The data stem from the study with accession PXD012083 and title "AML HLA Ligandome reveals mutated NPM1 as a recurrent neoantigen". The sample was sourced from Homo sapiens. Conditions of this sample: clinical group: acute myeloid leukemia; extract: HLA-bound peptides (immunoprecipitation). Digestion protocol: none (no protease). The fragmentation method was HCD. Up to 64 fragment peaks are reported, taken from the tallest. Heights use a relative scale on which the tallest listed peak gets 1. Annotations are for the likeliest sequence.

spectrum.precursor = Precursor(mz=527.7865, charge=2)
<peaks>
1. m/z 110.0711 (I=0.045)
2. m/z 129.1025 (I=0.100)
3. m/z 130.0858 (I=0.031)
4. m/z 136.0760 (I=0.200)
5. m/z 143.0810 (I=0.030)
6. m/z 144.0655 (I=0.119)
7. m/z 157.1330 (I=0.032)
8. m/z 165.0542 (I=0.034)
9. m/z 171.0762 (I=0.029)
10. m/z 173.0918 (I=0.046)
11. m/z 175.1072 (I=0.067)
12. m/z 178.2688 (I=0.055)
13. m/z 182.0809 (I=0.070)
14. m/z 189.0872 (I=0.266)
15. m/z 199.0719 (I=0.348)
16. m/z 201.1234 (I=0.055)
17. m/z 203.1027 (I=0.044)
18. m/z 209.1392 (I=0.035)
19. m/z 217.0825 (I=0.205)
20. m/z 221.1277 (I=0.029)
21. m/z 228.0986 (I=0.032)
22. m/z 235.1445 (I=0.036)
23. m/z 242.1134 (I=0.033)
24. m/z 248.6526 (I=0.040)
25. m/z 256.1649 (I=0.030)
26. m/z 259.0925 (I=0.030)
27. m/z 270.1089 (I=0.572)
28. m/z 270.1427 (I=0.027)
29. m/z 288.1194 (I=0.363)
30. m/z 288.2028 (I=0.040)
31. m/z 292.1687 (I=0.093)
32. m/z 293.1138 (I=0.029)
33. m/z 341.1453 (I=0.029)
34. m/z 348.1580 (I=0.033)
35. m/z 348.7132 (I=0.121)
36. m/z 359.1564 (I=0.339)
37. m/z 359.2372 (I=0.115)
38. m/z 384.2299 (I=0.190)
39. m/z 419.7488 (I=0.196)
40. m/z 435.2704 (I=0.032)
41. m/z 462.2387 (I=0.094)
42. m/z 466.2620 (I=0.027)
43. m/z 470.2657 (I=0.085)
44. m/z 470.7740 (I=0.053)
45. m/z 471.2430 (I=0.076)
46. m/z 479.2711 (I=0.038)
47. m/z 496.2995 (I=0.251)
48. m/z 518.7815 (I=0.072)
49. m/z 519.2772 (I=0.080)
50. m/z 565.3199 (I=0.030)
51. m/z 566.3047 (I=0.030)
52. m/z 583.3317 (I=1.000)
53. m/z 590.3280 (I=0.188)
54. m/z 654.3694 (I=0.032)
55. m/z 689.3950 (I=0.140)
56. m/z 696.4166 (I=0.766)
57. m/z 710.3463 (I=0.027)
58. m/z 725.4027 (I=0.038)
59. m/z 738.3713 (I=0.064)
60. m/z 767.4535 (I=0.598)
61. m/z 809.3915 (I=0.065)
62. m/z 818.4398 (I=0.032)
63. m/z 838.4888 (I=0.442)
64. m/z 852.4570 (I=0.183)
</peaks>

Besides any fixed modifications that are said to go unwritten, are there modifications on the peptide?
No, none.

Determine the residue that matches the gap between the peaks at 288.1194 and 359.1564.
Gap of 71.0370 observed, consistent with residue mass 71.0371 for alanine (A).

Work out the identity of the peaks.
y2	288.20
y3	359.24
y4	496.30
y5	583.33
y5^2+	292.17
y6	696.42
y6^2+	348.71
y7	767.45
y7^2+	384.23
y8	838.49
y8^2+	419.75
b2	217.08
b3	288.12
b4	359.16
b9^2+	462.24
y4-NH3	479.27
y5-H2O	565.32
y5-NH3	566.30
b2-H2O	199.07
b3-H2O	270.11
b4-H2O	341.15
a2	189.09
precursor-H2O^2+	518.78
precursor-NH3^2+	519.28
int(AA)	143.08
int(TA)	173.09
int(LS)	201.12
int(AAL)	256.16
immonium H	110.07

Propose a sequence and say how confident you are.
1. DTAALSHARL [0.99]

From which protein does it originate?
Microtubule-associated serine/threonine-protein kinase 3 (MAST3, O60307), residues 834 to 843.

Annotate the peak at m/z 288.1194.
The peak at m/z 288.1194 is assigned to b3, which represents the first 3 residues (DTA), charge 1+.

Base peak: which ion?
The peak at m/z 583.3317 is the ion y5, which here means the last 5 residues (SHARL), charge 1+.

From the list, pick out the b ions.
b2, b3, b4 and b9.